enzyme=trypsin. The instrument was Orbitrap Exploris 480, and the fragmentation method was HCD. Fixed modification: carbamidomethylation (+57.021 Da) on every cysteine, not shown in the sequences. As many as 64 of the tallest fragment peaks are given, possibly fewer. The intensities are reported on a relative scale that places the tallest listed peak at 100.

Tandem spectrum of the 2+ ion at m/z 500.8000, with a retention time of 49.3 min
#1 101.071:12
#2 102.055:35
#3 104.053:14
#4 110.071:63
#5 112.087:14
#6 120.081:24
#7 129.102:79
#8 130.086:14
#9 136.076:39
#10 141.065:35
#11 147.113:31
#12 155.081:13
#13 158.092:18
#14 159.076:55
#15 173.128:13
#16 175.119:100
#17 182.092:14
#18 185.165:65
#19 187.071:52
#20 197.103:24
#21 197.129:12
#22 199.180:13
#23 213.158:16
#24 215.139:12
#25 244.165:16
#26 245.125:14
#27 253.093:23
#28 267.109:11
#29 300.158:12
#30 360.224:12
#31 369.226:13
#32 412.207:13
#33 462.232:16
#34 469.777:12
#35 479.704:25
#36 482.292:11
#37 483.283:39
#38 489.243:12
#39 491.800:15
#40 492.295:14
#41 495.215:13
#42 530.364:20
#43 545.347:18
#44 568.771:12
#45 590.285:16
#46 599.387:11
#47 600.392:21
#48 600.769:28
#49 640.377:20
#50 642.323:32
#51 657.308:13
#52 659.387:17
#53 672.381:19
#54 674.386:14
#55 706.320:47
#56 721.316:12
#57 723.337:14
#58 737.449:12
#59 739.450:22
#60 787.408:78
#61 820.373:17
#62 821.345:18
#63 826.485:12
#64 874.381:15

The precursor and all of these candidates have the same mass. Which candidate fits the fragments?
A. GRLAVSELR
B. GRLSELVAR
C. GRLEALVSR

GRLEALVSR, labeled C.

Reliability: high, 99%
Fragment matches: 102.055 Imm-E, 112.087 Imm-R-NH3, 158.092 y1-NH3, 175.119 y1, 197.103 b2-NH3, 245.125 y2-NH3, 491.800 parent-H2O++, 492.295 parent-NH3++, 545.347 y5, 640.377 b6, 674.386 y6, 739.450 b7, 826.485 b8
Probable second peptide in the scan: GEILEHDPM[Oxidation]ASER/3 at m/z 500.56, with 187.071 b2, 300.158 b3, 462.232 y4, 706.320 y6, 821.345 y7